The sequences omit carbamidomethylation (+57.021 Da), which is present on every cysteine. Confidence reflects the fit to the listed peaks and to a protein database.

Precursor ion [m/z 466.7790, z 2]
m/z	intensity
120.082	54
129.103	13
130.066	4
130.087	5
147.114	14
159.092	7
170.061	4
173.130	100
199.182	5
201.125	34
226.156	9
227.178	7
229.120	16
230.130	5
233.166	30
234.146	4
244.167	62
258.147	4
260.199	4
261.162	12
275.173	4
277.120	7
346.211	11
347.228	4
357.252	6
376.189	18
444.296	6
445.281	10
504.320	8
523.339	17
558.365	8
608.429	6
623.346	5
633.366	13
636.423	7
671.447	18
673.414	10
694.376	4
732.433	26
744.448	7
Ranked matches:
1. SLVEFLPK	confident, 99%
Modifications: none | Share of listed intensity explained: 73% | Bonds covered: 6 of 7 | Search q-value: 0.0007 | Precursor neutral mass: 931.543 Da | Residues whose order the peaks leave open: S1-L2
Peak labels: 120.082 [imm. F]; 129.103 [y1-H2O]; 130.087 [y1-NH3]; 147.114 [y1]; 173.130 [a2]; 201.125 [b2]; 226.156 [y2-H2O]; 229.120 [internal VE]; 233.166 [internal FL-CO]; 244.167 [y2]; 261.162 [internal FL]; 277.120 [internal EF]; 357.252 [y3]; 376.189 [internal VEF]; 504.320 [y4]; 633.366 [y5]; 732.433 [y6]

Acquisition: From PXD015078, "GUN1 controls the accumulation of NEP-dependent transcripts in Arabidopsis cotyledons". Organism: Arabidopsis thaliana. Experimental condition: strain: Col-0; genotype: wild type; material: seedlings (cotyledons); treatment: lincomycin; time: 6 days after sowing; extract: soluble protein fraction. Digestion: trypsin. Spectra from Q Exactive.